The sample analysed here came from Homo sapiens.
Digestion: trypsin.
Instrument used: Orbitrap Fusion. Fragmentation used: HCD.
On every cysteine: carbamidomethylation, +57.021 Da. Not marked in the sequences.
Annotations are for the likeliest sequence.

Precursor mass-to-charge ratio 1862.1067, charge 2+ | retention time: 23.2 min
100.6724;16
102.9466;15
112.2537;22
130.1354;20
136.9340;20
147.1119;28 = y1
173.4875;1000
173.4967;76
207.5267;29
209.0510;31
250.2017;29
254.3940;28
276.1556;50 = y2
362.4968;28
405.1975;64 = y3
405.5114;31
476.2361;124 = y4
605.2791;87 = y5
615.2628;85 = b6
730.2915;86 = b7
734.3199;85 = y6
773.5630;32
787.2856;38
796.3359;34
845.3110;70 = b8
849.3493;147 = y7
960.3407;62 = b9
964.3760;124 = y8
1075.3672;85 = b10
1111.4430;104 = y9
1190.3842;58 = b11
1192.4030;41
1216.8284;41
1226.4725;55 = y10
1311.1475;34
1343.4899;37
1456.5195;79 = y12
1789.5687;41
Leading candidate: LAADEDDDDDDEEDDDEDDDDDDFDDEEAEEK - confident
Molecular formula: C142H195N33O85
Calculated monoisotopic mass: 3722.1951 Da
Mass error: +1.0 ppm
Explained intensity: 46%
Protein's organism: Homo sapiens
Observed mass: 3722.199 Da
Residues whose order the peaks leave open: L1-D6, E12-D20